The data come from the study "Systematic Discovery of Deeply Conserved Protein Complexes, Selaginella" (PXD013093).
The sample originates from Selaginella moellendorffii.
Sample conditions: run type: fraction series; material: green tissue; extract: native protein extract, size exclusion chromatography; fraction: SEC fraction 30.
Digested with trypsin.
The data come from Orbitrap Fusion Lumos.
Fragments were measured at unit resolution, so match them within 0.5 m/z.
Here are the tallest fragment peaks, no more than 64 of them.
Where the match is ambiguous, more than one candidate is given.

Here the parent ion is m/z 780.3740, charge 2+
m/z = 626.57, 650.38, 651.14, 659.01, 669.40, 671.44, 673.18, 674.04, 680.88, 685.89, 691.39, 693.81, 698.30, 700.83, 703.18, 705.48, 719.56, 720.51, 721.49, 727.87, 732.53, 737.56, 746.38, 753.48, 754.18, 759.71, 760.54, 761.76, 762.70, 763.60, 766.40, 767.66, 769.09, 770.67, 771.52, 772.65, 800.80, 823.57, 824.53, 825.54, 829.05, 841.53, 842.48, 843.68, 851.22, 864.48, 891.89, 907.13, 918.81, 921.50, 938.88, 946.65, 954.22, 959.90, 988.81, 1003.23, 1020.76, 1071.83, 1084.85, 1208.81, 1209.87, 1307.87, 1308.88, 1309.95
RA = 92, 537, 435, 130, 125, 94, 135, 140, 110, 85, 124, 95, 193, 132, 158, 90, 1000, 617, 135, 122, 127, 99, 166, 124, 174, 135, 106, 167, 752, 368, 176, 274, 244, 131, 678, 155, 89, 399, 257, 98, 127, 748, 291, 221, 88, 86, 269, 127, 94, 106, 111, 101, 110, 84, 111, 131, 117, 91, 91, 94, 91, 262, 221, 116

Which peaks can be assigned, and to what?
- y7, 719.56
- y10, 1020.76
- b6, 669.40
- b7, 770.67
- b8, 841.53
- b12, 1208.81
- b13, 1307.87
- b8-H2O, 823.57
- parent-H2O(2+), 771.52
- b8-H2O iso1, 824.53
- b8 iso1, 842.48
- b13 iso1, 1308.88

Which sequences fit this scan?
SGTFFETAPGNVVSF
Est. probability: 0.95

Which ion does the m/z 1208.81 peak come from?
The ion b12 gives the peak at m/z 1208.81; it corresponds to the first 12 residues (SGTFFETAPGNV), charge 1+.